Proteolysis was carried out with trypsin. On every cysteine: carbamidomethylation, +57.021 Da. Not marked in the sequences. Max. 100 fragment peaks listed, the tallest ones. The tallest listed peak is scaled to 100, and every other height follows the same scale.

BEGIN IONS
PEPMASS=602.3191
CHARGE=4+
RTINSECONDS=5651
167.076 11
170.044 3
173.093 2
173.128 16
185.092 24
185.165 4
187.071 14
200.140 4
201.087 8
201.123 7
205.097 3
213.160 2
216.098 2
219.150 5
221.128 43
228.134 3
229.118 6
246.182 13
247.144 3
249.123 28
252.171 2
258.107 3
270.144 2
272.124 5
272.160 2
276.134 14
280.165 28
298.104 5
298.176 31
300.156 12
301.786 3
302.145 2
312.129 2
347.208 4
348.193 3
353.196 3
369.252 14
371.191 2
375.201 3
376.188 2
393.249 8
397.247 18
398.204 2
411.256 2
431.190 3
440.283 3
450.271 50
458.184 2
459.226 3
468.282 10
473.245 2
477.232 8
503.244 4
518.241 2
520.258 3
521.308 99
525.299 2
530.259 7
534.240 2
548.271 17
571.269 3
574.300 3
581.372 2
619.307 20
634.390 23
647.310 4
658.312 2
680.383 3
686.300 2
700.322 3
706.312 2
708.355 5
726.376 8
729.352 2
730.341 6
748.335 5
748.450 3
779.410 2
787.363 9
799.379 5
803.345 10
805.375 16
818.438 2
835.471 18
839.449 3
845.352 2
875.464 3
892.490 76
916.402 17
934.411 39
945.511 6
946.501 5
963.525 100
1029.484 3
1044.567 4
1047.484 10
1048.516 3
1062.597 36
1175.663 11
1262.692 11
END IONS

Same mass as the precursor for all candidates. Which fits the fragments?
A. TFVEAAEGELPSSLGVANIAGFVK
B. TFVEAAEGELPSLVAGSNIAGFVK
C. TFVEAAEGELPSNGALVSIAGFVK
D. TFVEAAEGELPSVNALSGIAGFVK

Answer B: TFVEAAEGELPSLVAGSNIAGFVK. Matched fragment ions of the b and y series: 17 for A, 20 for B, 16 for C and 16 for D.

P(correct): 99%
Identified fragments: 173.09 is int. EA-CO; 173.13 is int. SL-CO; 185.09 is int. PS; 185.17 is int. LV-CO; 187.07 is int. EG; 200.14 is int. NI-CO; 201.09 is int. EA; 201.12 is int. SL; 205.10 is int. GF; 213.16 is int. LV; 216.10 is int. AGS; 219.15 is int. FV-CO; 221.13 is a2; 228.13 is int. NI; 229.12 is int. VE; 246.18 is y2; 247.14 is int. FV; 249.12 is b2; 258.11 is int. AEG; 272.12 is int. EAA; 276.13 is int. AGF; 280.17 is int. LPS-H2O; 298.18 is int. LPS; 300.16 is int. VEA; 348.19 is b3; 371.19 is int. VEAA; 375.20 is int. AGFV; 376.19 is int. FVE; 393.25 is y3; 397.25 is int. PSLV; 450.27 is y4; 459.23 is b4-H2O; 468.28 is int. PSLVA; 477.23 is b4; 521.31 is y5; 530.26 is b5-H2O; 548.27 is b5; 619.31 is b6; 634.39 is y6; 680.38 is y14++; 730.34 is b7-H2O; 787.36 is b8-H2O; 805.38 is b8; 818.44 is y8-NH3; 835.47 is y8; 875.46 is y9-NH3; 892.49 is y9; 916.40 is b9-H2O; 934.41 is b9; 945.51 is y10-H2O; 946.50 is y10-NH3; 963.53 is y10; 1029.48 is b10-H2O; 1044.57 is y11-H2O; 1047.48 is b10; 1062.60 is y11; 1175.66 is y12; 1262.69 is y13